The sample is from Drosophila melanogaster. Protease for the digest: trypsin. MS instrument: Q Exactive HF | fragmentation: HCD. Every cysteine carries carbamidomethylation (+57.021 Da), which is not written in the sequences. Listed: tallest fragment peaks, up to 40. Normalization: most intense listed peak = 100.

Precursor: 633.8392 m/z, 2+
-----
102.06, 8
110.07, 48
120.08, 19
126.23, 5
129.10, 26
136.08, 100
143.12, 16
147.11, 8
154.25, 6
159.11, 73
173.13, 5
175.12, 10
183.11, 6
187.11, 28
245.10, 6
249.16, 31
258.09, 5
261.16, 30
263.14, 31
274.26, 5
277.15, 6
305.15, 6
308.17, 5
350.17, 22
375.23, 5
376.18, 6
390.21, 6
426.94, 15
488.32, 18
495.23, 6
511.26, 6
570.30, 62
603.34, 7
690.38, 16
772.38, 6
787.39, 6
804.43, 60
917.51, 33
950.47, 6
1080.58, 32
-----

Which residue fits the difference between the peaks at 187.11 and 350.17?
The observed gap, 163.06, agrees with the residue mass of tyrosine (Y), 163.06.

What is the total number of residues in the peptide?
11 residues long.

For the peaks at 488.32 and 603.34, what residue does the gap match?
Between the peaks lies a gap of 115.02, matching aspartate (D), for which the residue mass is 115.03.

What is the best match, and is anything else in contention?
SVYLNSDLSLR [99%]

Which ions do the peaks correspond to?
136.08: Y immonium
159.11: a2
804.43: y7
917.51: y8
1080.58: y9
249.16: YL-CO internal
263.14: VY internal
187.11: b2
350.17: b3
488.32: y4
690.38: y6
175.12: y1
603.34: y5
787.39: y7-NH3
277.15: YL internal
375.23: y3